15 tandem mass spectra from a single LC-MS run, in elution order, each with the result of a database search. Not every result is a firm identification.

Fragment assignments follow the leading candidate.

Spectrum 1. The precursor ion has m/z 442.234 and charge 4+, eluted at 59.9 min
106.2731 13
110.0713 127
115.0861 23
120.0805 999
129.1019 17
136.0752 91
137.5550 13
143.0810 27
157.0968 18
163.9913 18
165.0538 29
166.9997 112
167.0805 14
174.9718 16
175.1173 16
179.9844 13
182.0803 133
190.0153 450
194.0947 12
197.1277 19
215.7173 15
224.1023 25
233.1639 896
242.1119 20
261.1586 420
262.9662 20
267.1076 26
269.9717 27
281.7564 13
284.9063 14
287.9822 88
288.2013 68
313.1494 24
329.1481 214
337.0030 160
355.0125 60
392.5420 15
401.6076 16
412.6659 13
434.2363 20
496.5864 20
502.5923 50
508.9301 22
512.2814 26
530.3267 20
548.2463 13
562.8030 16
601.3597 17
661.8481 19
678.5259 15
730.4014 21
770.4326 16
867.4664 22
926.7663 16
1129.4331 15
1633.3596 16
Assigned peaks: y1 +R at 175.1173; y2 +L at 288.2013; y4 +LE at 530.3267; y5 +A at 601.3597; y6 +E at 730.4014; y7 +H at 867.4664; y7 2+ at 434.2363; y9 2+ +GV at 512.2814; y10 2+ +T at 562.8030; b2 +AA at 143.0810; a2 at 115.0861; H immonium at 110.0713
Potential peptides:
- AAVPSGASTGVHEALELR selected as M+1	very likely
PTMs: none
Backbone bonds with an ion: 9 of 17
Order not shown by the fragments: V3-S8, G10-V11, L15-E16

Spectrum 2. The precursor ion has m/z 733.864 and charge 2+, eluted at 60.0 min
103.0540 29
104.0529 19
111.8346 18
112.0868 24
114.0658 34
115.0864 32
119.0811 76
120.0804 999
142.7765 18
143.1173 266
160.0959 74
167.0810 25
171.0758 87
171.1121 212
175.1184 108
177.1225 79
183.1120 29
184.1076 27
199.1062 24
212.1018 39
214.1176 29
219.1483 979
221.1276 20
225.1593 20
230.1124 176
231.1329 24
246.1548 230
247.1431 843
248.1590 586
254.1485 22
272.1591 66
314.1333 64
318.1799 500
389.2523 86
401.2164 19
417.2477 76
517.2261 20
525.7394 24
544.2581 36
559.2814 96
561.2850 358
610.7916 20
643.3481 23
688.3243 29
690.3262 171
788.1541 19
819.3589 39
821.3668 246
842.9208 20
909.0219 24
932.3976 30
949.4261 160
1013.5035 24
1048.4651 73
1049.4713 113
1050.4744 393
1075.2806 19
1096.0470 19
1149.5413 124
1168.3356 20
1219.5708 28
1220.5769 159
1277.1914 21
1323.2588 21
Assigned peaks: y1 +R at 175.1184; y2 +A at 246.1548; y5 +PTD at 559.2814; y6 +E at 688.3243; y7 +M at 819.3589; y9 +TQ at 1048.4651; b2 +FV at 247.1431; b3 +A at 318.1799; b4 +V at 417.2477; b11 at 1219.5708; a2 at 219.1483; a4 at 389.2523; internal VA-CO at 143.1173; internal VA at 171.1121; internal PT at 199.1062; internal TQ-H2O at 212.1018; internal TQ at 230.1124; internal AVT-H2O at 254.1485; internal AVT at 272.1591; internal PTD at 314.1333; M immonium at 104.0529; R-NH3 immonium at 112.0868; F immonium at 120.0804; y9 iso1 at 1049.4713; y9 iso2 at 1050.4744; b11 iso1 at 1220.5769
Potential peptides:
- FVAVTQMEPTDAR selected as M+2	near certain
PTMs: none
Backbone bonds with an ion: 8 of 12
Order not shown by the fragments: F1-V2, T5-Q6, P9-D11

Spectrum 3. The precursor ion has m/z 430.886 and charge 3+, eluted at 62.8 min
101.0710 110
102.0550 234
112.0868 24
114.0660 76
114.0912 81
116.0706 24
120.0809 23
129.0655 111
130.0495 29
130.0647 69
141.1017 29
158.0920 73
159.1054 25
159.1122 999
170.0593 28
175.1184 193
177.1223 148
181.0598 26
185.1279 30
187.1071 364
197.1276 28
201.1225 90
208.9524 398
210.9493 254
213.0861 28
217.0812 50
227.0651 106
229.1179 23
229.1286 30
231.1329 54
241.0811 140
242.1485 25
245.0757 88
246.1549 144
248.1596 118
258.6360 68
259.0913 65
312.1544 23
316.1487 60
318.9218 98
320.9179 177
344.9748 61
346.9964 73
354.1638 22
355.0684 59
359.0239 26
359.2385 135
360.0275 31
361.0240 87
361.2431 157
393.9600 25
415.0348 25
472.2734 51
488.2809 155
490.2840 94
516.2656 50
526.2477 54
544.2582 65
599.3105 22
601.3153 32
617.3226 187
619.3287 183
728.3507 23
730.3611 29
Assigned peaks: y1 +R at 175.1184; y2 +A at 246.1549; y3 +L at 359.2385; y4 +E at 488.2809; y5 +E at 617.3226; b2 +SV at 187.1071; b3 +E at 316.1487; b5 +DI at 544.2582; y1-NH3 at 158.0920; y2-NH3 at 229.1286; y5-H2O at 599.3105; y6-NH3 at 728.3507; b5-H2O at 526.2477; a2 at 159.1122; a5 at 516.2656; Q immonium at 101.0710; E immonium at 102.0550; R-NH3 immonium at 112.0868
Potential peptides:
- SVEDIQEELAR selected as M+2	near certain
PTMs: none
Backbone bonds with an ion: 8 of 10
Order not shown by the fragments: S1-V2, D4-I5

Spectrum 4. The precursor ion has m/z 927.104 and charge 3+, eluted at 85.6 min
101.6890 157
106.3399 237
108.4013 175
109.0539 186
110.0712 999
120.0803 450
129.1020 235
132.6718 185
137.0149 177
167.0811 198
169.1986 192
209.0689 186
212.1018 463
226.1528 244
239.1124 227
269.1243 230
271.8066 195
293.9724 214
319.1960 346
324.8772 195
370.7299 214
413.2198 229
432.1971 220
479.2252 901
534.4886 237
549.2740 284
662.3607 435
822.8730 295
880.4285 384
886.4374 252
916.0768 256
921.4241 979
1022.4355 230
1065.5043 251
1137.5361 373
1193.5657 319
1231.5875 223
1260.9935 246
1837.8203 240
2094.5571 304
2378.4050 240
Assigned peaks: y3 +TAK at 319.1960; y4 +C[Carbamidomethyl] at 479.2252; y7 +FFI at 886.4374; b2 +HT at 239.1124; b6 at 549.2740; b7 +L at 662.3607; b9 +SM at 880.4285; b11 +AN at 1065.5043; b13 +AG at 1193.5657; y1-H2O at 129.1020; b5-H2O at 432.1971; internal PN at 212.1018; internal GPN at 269.1243; H immonium at 110.0712; F immonium at 120.0803
Potential peptides:
- HTGPGVLSMANAGPNTN[Deamidated]GSQFFIC[Carbamidomethyl]TAK selected as M+1	likely
- HTGPGVLSMANAGPN[Deamidated]TNGSQFFIC[Carbamidomethyl]TAK selected as M+1	long shot
Protein match: Peptidyl-prolyl cis-trans isomerase (Bm1_55850, A0A0J9XUF2)

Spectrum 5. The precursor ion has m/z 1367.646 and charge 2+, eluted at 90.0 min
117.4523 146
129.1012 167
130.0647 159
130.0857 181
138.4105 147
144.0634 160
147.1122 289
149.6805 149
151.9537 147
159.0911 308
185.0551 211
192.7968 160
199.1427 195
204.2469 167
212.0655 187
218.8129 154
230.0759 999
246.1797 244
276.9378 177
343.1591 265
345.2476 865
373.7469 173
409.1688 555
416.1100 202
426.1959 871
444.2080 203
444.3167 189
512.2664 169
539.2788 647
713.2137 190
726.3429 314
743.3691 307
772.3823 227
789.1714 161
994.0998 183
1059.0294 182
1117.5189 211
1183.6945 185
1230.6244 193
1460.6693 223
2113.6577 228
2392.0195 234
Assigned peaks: y1 +K at 147.1122; y2 +V at 246.1797; y3 +V at 345.2476; y4 +V at 444.3167; y11 at 1230.6244; y13 +DD at 1460.6693; b2 +DN at 230.0759; b3 +L at 343.1591; b4 +T at 444.2080; b6 +LW at 743.3691; b10 at 1117.5189; y1-H2O at 129.1012; y1-NH3 at 130.0857; b2-H2O at 212.0655; b4-H2O at 426.1959; b5-H2O at 539.2788; b6-NH3 at 726.3429; internal VV at 199.1427; W immonium at 159.0911
Potential peptides:
- DNLTLWTSDAGVDDQEGNEQTVVVK selected as M+1	very likely
PTMs: none
Backbone bonds with an ion: 11 of 24
Order not shown by the fragments: D1-N2, L5-W6, T7-A10, G11-V12, Q15-T21

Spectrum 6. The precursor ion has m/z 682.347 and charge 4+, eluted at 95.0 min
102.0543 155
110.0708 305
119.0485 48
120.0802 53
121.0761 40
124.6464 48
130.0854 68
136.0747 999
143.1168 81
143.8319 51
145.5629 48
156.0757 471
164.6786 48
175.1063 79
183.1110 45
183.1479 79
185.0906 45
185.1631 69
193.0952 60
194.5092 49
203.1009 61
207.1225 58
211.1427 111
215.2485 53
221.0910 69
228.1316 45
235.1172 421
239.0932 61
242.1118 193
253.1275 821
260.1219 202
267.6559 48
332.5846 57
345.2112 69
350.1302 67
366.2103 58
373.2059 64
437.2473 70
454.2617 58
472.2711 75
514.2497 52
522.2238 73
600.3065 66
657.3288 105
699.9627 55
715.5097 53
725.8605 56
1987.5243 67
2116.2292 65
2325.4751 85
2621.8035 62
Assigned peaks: y1 +H at 156.0757; y2 +P at 253.1275; y3 +L at 366.2103; y4 +A at 437.2473; y5 +Y at 600.3065; y6 +G at 657.3288; b2 +TT at 203.1009; b3 +G at 260.1219; b4 +I at 373.2059; b5 +V at 472.2711; y2-H2O at 235.1172; b2-H2O at 185.0906; b3-H2O at 242.1118; b5-H2O at 454.2617; b15-H2O 2+ at 725.8605; a2 at 175.1063; a4 at 345.2112; internal PI-CO at 183.1479; internal GY-CO at 193.0952; internal PI at 211.1427; internal GY at 221.0910; internal YEG at 350.1302; E immonium at 102.0543; H immonium at 110.0708; Y immonium at 136.0747
Potential peptides:
- TTGIVLDTGDGVTHTVPIYEGYALPH	very likely
PTMs: none
Backbone bonds with an ion: 10 of 25
Protein match: Actin, putative (bma-act-5, A0A0K0JJB8)
Order not shown by the fragments: L6-E20

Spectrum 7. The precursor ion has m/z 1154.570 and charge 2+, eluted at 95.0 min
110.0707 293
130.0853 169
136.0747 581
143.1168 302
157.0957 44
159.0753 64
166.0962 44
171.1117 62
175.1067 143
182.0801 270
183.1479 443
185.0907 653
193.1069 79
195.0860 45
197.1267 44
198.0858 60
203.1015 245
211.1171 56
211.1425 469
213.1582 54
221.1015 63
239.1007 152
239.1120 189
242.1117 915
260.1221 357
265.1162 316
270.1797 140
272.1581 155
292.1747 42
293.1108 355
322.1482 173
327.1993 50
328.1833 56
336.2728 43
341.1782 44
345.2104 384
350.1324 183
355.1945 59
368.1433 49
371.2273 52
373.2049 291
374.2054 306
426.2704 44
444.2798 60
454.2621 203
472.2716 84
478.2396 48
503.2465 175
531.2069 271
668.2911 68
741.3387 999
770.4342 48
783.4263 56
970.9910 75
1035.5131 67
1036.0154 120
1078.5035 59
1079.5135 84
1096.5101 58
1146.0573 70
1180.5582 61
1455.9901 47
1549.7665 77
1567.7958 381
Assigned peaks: y1 +Y at 182.0801; y2 +G at 239.1007; y3 +E at 368.1433; y4 +Y at 531.2069; y6 +PI at 741.3387; y9 +HTV at 1078.5035; b2 +TT at 203.1015; b3 +G at 260.1221; b4 +I at 373.2049; b5 +V at 472.2716; b16 at 1567.7958; b19 2+ +PIY at 970.9910; b20 2+ +E at 1035.5131; y3-H2O at 350.1324; b2-H2O at 185.0907; b3-H2O at 242.1117; b4-H2O at 355.1945; b5-H2O at 454.2621; b8-H2O at 783.4263; b16-H2O at 1549.7665; a2 at 175.1067; a4 at 345.2104; a5 at 444.2798; parent-NH3 2+ at 1146.0573; internal GI-CO at 143.1168; internal GV at 157.0957; internal TG at 159.0753; internal GI at 171.1117; internal PI-CO at 183.1479; internal VP at 197.1267; internal TH-CO at 211.1171; internal PI at 211.1425; internal IV at 213.1582; internal TH-H2O at 221.1015; internal TH at 239.1120; internal YE-CO at 265.1162; internal GIV at 270.1797; internal TGI at 272.1581; internal YE at 293.1108; internal VLD at 328.1833; internal TGIV at 371.2273; internal PIY at 374.2054; internal PIYE at 503.2465; H immonium at 110.0707; Y immonium at 136.0747; b20 2+ iso1 at 1036.0154
Potential peptides:
- TTGIVLDTGDGVTHTVPIYEGY	very likely
PTMs: none
Backbone bonds with an ion: 10 of 21
Protein match: Actin, putative (bma-act-5, A0A0K0JJB8)
Order not shown by the fragments: L6-T13, H14-V16, P17-I18

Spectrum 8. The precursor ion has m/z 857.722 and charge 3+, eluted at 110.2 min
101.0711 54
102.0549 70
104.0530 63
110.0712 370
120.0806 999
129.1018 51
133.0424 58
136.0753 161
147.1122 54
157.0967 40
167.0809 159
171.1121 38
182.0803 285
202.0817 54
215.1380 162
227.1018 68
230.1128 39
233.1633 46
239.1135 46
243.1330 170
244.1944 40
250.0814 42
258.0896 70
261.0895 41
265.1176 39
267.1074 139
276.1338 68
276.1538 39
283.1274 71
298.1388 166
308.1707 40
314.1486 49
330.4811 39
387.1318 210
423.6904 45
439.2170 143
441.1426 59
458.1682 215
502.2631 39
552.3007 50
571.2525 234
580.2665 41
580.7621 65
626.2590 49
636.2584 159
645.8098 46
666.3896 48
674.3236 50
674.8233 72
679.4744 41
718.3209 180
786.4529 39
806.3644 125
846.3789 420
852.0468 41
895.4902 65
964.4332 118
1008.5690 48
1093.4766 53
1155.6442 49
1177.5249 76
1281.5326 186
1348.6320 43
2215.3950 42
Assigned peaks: y1 +Y at 182.0803; y2 +T at 283.1274; y5 +HES at 636.2584; y7 +GI at 806.3644; y9 +SA at 964.4332; y10 +E at 1093.4766; y12 +GM at 1281.5326; b2 +C[Carbamidomethyl]P at 258.0896; b3 +E at 387.1318; b4 +A at 458.1682; b5 +L at 571.2525; b6 +F at 718.3209; b7 +Q at 846.3789; b10 +PSF at 1177.5249; y2-H2O at 265.1176; a1 at 133.0424; parent-NH3 3+ at 852.0468; internal LG at 171.1121; internal PE at 227.1018; internal HE-CO at 239.1135; internal ME at 261.0895; internal HE at 267.1074; internal FQ at 276.1338; internal PEA at 298.1388; internal GIH at 308.1707; internal PSFLG at 502.2631; Q immonium at 101.0711; E immonium at 102.0549; M immonium at 104.0530; H immonium at 110.0712; F immonium at 120.0806; Y immonium at 136.0753
Potential peptides:
- C[Carbamidomethyl]PEALFQPSFLGMESAGIHESTY	near certain
PTMs: carbamidomethylation on C1
Backbone bonds with an ion: 14 of 22
Order not shown by the fragments: C1-P2, P8-F10, G12-M13, S15-A16, G17-I18, H19-S21

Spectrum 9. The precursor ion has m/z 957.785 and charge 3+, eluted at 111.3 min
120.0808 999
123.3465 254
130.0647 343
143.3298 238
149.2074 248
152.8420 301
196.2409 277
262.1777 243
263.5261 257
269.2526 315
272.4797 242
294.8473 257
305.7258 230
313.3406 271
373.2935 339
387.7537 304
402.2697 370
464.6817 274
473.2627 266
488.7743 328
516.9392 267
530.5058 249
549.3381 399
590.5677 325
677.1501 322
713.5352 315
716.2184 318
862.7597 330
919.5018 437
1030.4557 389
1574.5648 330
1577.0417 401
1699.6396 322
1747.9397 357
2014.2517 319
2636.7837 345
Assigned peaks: y4 at 402.2697; y5 +F at 549.3381; y8 +NQQ at 919.5018; F immonium at 120.0808
Potential peptides:
- ENTDSESNLIEFDDQTLNQQFAALK selected as M+1	toss-up

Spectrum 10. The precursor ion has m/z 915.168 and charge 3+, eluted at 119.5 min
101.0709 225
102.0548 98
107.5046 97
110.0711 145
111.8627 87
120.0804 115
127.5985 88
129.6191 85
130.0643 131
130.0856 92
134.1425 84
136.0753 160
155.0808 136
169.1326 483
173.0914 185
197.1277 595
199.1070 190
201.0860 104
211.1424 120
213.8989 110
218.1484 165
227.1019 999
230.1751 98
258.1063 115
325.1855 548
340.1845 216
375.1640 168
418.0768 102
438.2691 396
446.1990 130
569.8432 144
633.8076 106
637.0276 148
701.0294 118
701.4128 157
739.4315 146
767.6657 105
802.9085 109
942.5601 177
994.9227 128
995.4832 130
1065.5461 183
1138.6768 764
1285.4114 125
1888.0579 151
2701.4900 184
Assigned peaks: y2 +AK at 218.1484; y6 at 701.4128; y8 +QL at 942.5601; y10 +PV at 1138.6768; y10 2+ at 569.8432; y13 2+ +PEI at 739.4315; b2 +EA at 201.0860; b9 at 995.4832; b16 2+ at 802.9085; y1-NH3 at 130.0856; a1 at 102.0548; a2 at 173.0914; internal PVQ at 325.1855; internal PEI at 340.1845; internal PYN at 375.1640; internal IPVQ at 438.2691; internal APYN at 446.1990; Q immonium at 101.0709; H immonium at 110.0711; Y immonium at 136.0753
Potential peptides:
- EAPYNAIHVGAAAPEIPVQLIEQLAK selected as M+1	very likely
PTMs: none
Backbone bonds with an ion: 7 of 25
Protein match: Protein-L-isoaspartate O-methyltransferase (bma-pcm-1.3, A0A0H5S6Z9)
Order not shown by the fragments: E1-A2, P3-V9, G10-A13, P14-I16, P17-V18, Q19-L20, I21-L24, A25-K26

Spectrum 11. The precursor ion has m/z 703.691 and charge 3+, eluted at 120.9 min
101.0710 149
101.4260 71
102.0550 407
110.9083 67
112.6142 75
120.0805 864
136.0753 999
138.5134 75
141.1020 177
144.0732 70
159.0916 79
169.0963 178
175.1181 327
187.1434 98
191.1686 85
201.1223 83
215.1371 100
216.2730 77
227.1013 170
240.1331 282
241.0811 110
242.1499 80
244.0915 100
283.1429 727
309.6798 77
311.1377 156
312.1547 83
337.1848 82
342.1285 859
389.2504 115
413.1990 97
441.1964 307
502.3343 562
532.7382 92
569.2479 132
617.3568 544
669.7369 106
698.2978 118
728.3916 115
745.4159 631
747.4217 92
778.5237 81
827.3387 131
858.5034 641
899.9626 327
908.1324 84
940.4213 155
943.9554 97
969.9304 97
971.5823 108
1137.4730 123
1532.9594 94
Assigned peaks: y1 +R at 175.1181; y3 +TL at 389.2504; y4 +I at 502.3343; y5 +D at 617.3568; y6 +Q at 745.4159; y7 +I at 858.5034; y8 +I at 971.5823; b2 +FY at 311.1377; b9 at 1137.4730; y6-NH3 at 728.3916; a2 at 283.1429; internal IT-CO at 187.1434; internal IT at 215.1371; internal PE at 227.1013; internal IQ at 242.1499; internal QD at 244.0915; internal PED at 342.1285; internal PEDV at 441.1964; internal PEDVQE at 698.2978; Q immonium at 101.0710; E immonium at 102.0550; F immonium at 120.0805; Y immonium at 136.0753
Potential peptides:
- FYPEDVQEEIIQDITLR selected as M+1	near certain
PTMs: none
Backbone bonds with an ion: 8 of 16
Protein match: Moesin/ezrin/radixin homolog 1 (Bma-erm-1, A0A0K0J3J0)
Order not shown by the fragments: F1-Y2, P3-E9, T15-L16

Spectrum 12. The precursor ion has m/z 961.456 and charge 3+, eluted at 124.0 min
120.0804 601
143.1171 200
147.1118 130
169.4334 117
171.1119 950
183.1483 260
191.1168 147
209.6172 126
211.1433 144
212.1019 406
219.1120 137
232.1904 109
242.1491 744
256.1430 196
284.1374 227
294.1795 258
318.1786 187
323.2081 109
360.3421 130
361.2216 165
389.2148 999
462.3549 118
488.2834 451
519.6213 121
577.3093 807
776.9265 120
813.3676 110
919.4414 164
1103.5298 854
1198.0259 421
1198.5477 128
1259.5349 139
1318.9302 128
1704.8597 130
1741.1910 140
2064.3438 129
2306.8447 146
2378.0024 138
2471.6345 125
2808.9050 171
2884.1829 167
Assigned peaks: y1 +K at 147.1118; y2 +F at 294.1795; y4 +PW at 577.3093; y7 +PNM at 919.4414; y9 +PS at 1103.5298; y21 2+ at 1198.0259; b2 +AV at 171.1119; b3 +A at 242.1491; b4 +F at 389.2148; b5 +V at 488.2834; a2 at 143.1171; a4 at 361.2216; internal PI-CO at 183.1483; internal AF-CO at 191.1168; internal PI at 211.1433; internal PN at 212.1019; internal AF at 219.1120; internal PW-CO at 256.1430; internal PW at 284.1374; internal VAF at 318.1786; F immonium at 120.0804
Potential peptides:
- AVAFVPISGFN[Deamidated]GDNM[Oxidation]LEPSPNMPWFK	likely
- AVAFVPISGFNGDN[Deamidated]M[Oxidation]LEPSPNMPWFK	long shot
Protein match: Elongation factor 1-alpha (Bm5195, A0A1I9G191)

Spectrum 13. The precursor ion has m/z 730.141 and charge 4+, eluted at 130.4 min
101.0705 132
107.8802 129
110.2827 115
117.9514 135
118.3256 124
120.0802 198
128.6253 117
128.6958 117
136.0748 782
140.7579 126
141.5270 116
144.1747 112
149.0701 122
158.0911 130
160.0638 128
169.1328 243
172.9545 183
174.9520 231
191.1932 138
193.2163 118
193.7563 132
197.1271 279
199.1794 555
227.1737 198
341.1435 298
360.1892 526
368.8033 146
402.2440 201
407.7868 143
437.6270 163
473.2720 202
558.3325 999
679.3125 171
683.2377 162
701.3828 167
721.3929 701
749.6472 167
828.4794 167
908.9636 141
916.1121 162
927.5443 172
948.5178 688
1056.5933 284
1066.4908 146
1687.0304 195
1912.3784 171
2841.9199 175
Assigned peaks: y3 +LNR at 402.2440; y5 +GV at 558.3325; y6 +Y at 721.3929; y9 +GGI at 948.5178; b2 +LL at 227.1737; b7 at 828.4794; b8 +V at 927.5443; b9 +E at 1056.5933; y1-NH3 at 158.0911; a2 at 199.1794; internal PV-CO at 169.1328; internal PV at 197.1271; internal PEN at 341.1435; internal PVY at 360.1892; internal PVYL at 473.2720; internal PVYLVE at 701.3828; Q immonium at 101.0705; Y immonium at 136.0748
Potential peptides:
- LLEPVYLVEIQC[Carbamidomethyl]PENAVGGIYGVLNR selected as M+2	very likely
PTMs: carbamidomethylation on C12
Backbone bonds with an ion: 8 of 25
Protein match: BMA-EEF-2 (bma-eef-2, A0A0H5S693)
Order not shown by the fragments: E3-L7, I10-V17, G18-I20, G22-V23, L24-R26

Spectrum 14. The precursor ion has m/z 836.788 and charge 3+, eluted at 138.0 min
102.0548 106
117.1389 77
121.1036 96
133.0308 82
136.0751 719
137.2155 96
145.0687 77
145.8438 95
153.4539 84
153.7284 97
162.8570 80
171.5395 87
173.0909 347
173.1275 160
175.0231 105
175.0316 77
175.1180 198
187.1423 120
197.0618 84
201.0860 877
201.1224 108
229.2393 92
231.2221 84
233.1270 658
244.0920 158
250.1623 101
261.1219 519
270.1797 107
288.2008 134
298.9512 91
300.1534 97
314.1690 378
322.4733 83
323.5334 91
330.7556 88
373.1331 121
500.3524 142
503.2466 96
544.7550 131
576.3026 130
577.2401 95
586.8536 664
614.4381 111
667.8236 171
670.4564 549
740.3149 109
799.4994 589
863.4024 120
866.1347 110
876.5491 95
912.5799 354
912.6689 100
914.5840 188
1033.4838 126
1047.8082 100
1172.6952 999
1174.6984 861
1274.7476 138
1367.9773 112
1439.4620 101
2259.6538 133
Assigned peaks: y1 +R at 175.1180; y2 +L at 288.2008; y4 +VI at 500.3524; y6 +GL at 670.4564; y7 +E at 799.4994; y8 +L at 912.5799; y10 +PY at 1172.6952; y10 2+ at 586.8536; b2 +AE at 201.0860; b3 +L at 314.1690; b9 at 1033.4838; a2 at 173.0909; internal IS-CO at 173.1275; internal IS at 201.1224; internal PY-CO at 233.1270; internal NE at 244.0920; internal PY at 261.1219; internal GLV at 270.1797; internal LEG at 300.1534; internal NEE at 373.1331; internal PYLE at 503.2466; E immonium at 102.0548; Y immonium at 136.0751
Potential peptides:
- AELANEEYISLTPYLEGLVILR selected as M+2	very likely
PTMs: none
Backbone bonds with an ion: 10 of 21
Protein match: 26S proteasome non-ATPase regulatory subunit 2 (bma-rpn-1, A0A0J9XN76)
Order not shown by the fragments: A1-E2, A4-I9, S10-T12, P13-Y14, G17-L18, V19-I20

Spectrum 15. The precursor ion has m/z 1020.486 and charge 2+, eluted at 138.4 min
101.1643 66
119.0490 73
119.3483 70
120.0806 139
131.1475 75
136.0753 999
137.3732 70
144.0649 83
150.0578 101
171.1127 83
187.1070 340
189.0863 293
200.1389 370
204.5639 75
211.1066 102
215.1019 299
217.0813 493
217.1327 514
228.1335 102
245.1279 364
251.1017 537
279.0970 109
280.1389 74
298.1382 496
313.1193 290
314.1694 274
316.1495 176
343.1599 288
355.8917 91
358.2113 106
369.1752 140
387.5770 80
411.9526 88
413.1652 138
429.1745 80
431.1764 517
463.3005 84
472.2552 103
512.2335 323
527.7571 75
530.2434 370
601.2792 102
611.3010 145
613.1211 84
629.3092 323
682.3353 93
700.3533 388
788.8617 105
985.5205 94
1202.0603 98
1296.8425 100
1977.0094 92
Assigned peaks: y1 +M at 150.0578; y2 +Y at 313.1193; b2 +DT at 217.0813; b3 +V at 316.1495; b4 +D at 431.1764; b5 +V at 530.2434; b6 +V at 629.3092; b7 +A at 700.3533; b3-H2O at 298.1382; b4-H2O at 413.1652; b5-H2O at 512.2335; b6-H2O at 611.3010; b7-H2O at 682.3353; a2 at 189.0863; internal VA at 171.1127; internal VD-CO at 187.1070; internal IN-CO at 200.1389; internal VD at 215.1019; internal PF-CO at 217.1327; internal IN at 228.1335; internal PF at 245.1279; internal DY-CO at 251.1017; internal DY at 279.0970; internal VDV at 314.1694; internal NID at 343.1599; internal PFI at 358.2113; internal PFIN at 472.2552; F immonium at 120.0806; Y immonium at 136.0753
Potential peptides:
- DTVDVVAVNDPFINIDYM	very likely
PTMs: none
Backbone bonds with an ion: 8 of 17
Order not shown by the fragments: D1-T2, V8-D16

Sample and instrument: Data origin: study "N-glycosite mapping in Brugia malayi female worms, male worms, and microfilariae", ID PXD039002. Sample organism: Brugia malayi. Worm lysis in SDS/DTT, FASP trypsin digestion, optional Fbs1-GYR N-glycopeptide enrichment, PNGase F deglycosylation in 18O water; nanoLC C18 (Aurora 25 cm) 180 min gradient, Q Exactive, top-10 stepped-energy HCD, technical triplicates. Conditions of this sample: material: whole worms; time: adult female; treatment: PNGase F deglycosylation in 18O water; extract: total tryptic peptides (no enrichment). The digest was prepared with trypsin. For these measurements the instrument was Q Exactive and fragmentation was done by HCD.